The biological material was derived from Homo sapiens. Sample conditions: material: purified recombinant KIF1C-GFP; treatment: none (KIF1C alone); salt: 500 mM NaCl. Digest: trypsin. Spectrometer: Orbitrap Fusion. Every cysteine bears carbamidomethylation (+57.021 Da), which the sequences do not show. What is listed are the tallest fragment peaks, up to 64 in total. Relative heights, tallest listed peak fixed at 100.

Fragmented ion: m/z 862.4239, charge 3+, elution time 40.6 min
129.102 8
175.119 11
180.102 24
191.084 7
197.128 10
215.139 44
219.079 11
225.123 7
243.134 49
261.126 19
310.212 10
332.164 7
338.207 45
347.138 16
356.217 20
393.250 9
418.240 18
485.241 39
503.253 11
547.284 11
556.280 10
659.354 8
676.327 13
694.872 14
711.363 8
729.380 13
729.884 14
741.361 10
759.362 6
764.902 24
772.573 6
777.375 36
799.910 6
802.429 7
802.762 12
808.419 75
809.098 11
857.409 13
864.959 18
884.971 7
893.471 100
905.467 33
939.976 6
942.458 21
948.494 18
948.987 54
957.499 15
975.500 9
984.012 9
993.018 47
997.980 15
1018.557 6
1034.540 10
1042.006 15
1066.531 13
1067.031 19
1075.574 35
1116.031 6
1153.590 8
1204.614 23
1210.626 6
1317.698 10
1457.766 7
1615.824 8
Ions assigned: y1 at 175.119, y4 at 418.240, y5 at 547.284, y6 at 676.327, y7 at 777.375, y8 at 905.467, y9 at 1018.557, y10 at 1075.574, y11 at 1204.614, y12 at 1317.698, y12^2 at 659.354, y13^2 at 694.872, y16^2 at 857.409, y18^2 at 942.458, y20^2 at 1042.006, b2 at 243.134, b3 at 356.217, b4 at 503.253, y14-98 at 1457.766, y14-98^2 at 729.380, y15-98^2 at 764.902, y16-98 at 1615.824, y16-98^2 at 808.419, y17-98^2 at 864.959, y18-98^2 at 893.471, y19-98^2 at 957.499, y19-17^2 at 997.980, y20-98^2 at 993.018, y21-98^2 at 1066.531, b2-18 at 225.123, b3-18 at 338.207, b4-18 at 485.241, b5-18 at 556.280, b7-18 at 741.361, a2 at 215.139, int M(ox)A-28 at 191.084, int M(ox)A at 219.079, int LM(ox) at 261.126, int LM(ox)A at 332.164, int M(ox)AQ at 347.138, y14-98^2 13C at 729.884, y21-98^2 13C at 1067.031
Matches:
- ELLM(ox)AQGLSAS(ph)ALEGLKTEEGSVR, probability 98%
Elemental formula: C105H182N29O42PS
Precursor error: +1.7 ppm
Matched intensity: 79%
Bond coverage: 16 of 23
From protein: Kinesin-like protein KIF1C (KIF1C, O43896)
Protein's organism: Homo sapiens
Observed mass: 2584.250 Da
Order not fixed by the main ion series: E1-L2, A5-Q6, G7-L8, S9-S11, G21-V23